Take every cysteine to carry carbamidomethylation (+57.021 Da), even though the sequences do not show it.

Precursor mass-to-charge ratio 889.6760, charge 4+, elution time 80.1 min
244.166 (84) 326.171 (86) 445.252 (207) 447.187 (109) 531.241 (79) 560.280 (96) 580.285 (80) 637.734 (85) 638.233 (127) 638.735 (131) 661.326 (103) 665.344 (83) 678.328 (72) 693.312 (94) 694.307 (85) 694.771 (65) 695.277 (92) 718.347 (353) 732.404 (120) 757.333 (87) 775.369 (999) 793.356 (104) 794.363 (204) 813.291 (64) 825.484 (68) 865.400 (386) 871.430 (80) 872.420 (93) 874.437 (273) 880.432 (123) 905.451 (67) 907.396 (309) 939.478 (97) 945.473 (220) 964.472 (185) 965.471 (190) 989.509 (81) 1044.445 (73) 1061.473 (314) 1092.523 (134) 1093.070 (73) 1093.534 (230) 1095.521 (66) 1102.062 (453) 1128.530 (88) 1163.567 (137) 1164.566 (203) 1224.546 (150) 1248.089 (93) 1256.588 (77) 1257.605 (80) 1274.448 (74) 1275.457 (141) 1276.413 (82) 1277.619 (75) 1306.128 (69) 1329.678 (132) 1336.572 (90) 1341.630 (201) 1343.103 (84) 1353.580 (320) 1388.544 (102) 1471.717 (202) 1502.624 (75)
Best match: (+42.01)-KCFSIDNPGYEPEVVAVHPGGDTVAVGGTDGNVR
Assignment confidence: long shot, 30%
Not ruled out: something else, likely, 70%
Measured neutral mass: 3554.675 Da
Peak annotations: int(PEV) = 326.171 | y4+ = 445.252 | int(PGYE) = 447.187 | b9++ = 531.241 | y5+ = 560.280 | y6+ = 661.326 | b5+ = 678.328 | y7+ = 718.347 | y8+ = 775.369 | b6+ = 793.356 | y9+ = 874.437 | b7+ = 907.396 | y20++ = 939.478 | y10+ = 945.473 | b9-NH3+ = 1044.445 | b9+ = 1061.473 | y23++ = 1102.062 | b10+ = 1224.546 | b23++ = 1256.588 | b25++ = 1341.630 | b11+ = 1353.580 | y16+ = 1471.717

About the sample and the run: Source organism: Mus musculus. The sample: strain: C57BL/6; material: jejunum enterocytes. The digestion used trypsin. The data were collected using HCD fragmentation.